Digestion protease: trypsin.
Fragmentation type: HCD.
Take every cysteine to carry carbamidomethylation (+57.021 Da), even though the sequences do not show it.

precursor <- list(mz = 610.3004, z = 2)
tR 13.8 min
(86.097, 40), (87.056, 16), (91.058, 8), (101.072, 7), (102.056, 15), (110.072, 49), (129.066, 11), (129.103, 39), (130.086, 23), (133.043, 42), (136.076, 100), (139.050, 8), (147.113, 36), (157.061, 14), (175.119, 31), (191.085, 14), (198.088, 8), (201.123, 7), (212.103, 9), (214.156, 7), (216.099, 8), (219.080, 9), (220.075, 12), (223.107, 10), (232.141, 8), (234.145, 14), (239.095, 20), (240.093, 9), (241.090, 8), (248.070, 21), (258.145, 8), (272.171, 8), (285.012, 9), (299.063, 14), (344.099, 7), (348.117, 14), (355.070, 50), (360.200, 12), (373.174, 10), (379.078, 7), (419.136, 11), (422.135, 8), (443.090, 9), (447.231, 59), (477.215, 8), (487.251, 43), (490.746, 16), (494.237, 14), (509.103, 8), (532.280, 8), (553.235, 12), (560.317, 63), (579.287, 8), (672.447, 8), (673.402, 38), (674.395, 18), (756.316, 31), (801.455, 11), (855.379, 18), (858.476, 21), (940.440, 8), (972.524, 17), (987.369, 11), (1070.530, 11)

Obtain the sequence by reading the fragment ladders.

The 2+ precursor at m/z 610.3004 corresponds to a neutral mass of 1218.586 Da.

y ladder, starting at 19.018 for water plus a proton, read from the C-terminus:
y1 175.119: +156.101 = R
y2 232.141: +57.022 = G
y3 360.200: +128.059 = Q
y4 447.231: +87.031 = S
y5 560.317: +113.086 = L/I
y6 673.402: +113.085 = L/I
y7 801.455: +128.053 = Q
y8 858.476: +57.021 = G
y9 972.524: +114.048 = N
Last y ion to MH+: 247.07 = maybe C(+57.02) + S; order not shown

b series, reading in from the N-terminus, initial value a proton (1.007):
b2 248.070: +247.063 = maybe C(+57.02) + S; order not shown
b4 419.136: +171.066 = maybe G + N; order not shown

What the steps support is <247.063>NGQLLSQGR; they leave the rest open. Mass does not tell L from I, so L stands for either.

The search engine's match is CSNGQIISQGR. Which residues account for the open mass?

The gap of 247.063 is C[+57.0215]S, calculated 247.063.
The peptide's calculated mass is 1218.578 Da.

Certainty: 99%
Assignments: 86.097 [imm L/I], 87.056 [imm N], 101.072 [imm Q], 133.043 [a1], 175.119 [y1], 220.075 [a2], 232.141 [y2], 248.070 [b2], 344.099 [b3-H2O], 360.200 [y3], 419.136 [b4], 447.231 [y4], 560.317 [y5], 673.402 [y6], 801.455 [y7], 858.476 [y8], 972.524 [y9]